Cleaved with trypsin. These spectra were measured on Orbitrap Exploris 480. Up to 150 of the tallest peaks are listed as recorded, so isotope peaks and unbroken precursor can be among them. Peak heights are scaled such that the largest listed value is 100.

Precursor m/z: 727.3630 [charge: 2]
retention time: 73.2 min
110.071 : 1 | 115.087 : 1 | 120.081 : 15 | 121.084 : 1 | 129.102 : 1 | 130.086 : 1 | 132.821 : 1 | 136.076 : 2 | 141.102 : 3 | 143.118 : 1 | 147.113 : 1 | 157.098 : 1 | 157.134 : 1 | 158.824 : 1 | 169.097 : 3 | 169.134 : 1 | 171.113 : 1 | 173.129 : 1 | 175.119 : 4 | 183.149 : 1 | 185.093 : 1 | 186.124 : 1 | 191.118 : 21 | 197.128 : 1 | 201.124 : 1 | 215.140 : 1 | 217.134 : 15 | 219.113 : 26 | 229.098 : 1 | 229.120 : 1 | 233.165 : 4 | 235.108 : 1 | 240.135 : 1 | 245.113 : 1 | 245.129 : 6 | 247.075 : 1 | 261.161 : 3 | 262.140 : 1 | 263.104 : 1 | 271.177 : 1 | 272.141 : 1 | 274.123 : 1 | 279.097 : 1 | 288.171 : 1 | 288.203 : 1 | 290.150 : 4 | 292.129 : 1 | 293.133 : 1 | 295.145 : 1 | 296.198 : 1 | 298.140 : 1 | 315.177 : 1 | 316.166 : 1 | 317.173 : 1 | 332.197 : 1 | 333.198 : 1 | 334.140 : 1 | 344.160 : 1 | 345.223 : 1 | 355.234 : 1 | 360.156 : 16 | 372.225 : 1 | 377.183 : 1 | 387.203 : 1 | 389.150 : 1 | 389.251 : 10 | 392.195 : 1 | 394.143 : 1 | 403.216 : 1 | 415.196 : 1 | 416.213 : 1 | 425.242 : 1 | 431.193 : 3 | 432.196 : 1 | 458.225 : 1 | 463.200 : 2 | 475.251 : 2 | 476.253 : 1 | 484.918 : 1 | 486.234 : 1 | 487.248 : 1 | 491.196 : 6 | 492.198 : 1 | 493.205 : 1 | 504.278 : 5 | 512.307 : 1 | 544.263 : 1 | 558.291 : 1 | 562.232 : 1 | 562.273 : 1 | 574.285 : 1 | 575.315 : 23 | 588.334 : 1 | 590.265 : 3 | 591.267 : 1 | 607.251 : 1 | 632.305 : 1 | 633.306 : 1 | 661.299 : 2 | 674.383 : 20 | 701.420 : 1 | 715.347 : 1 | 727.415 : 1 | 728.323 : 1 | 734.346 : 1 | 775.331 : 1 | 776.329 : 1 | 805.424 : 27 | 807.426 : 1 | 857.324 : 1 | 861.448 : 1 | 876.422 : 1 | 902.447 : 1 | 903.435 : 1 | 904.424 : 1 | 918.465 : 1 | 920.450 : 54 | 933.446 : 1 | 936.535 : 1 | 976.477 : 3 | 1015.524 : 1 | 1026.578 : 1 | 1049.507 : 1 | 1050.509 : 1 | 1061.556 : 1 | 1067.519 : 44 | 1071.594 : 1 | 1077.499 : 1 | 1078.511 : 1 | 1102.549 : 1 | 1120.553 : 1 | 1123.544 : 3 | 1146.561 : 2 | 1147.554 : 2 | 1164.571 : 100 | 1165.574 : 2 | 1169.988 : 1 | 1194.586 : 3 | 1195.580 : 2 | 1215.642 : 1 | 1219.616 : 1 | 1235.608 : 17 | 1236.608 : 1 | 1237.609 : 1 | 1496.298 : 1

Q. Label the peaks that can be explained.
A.
- 175.119: y1 +R
- 288.203: y2 +L
- 389.251: y3 +T
- 504.278: y4 +D
- 575.315: y5 +A
- 674.383: y6 +V
- 805.424: y7 +M
- 403.216: y7²⁺
- 920.450: y8 +D
- 1067.519: y9 +F
- 1164.571: y10 +P
- 1235.608: y11 +A
- 219.113: b2 +AF
- 290.150: b3 +A
- 387.203: b4 +P
- 271.177: y2-NH3
- 372.225: y3-NH3
- 487.248: y4-NH3
- 558.291: y5-NH3
- 902.447: y8-H2O
- 1049.507: y9-H2O
- 1146.561: y10-H2O
- 1147.554: y10-NH3
- 272.141: b3-H2O
- 191.118: a2
- 141.102: int AP-CO
- 143.118: int VA-CO
- 169.097: int AP
- 171.113: int VA
- 197.128: int TL-H2O
- 215.140: int TL
- 217.134: int PF-CO
- 235.108: int FD-CO
- 245.129: int PF
- 247.075: int DM
- 263.104: int FD
- 316.166: int FAP
- 360.156: int PFD
- 394.143: int FDM
- 431.193: int APFD
- 491.196: int PFDM
- 590.265: int PFDMV
- 661.299: int PFDMVA
- 120.081: imm(F)
- 121.084: imm(F) isotope
- 432.196: int APFD isotope
- 492.198: int PFDM isotope
- 493.205: int PFDM 2nd isotope
- 591.267: int PFDMV isotope
- 1050.509: y9-H2O isotope
- 1165.574: y10 isotope
- 1236.608: y11 isotope
- 1237.609: y11 2nd isotope

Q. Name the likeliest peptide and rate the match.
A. AFAPFDMVADTLR
Posterior probability: 99%

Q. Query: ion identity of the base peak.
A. The signal at m/z 1164.571 corresponds to y10, namely the last 10 residues (PFDMVADTLR), charge 1+.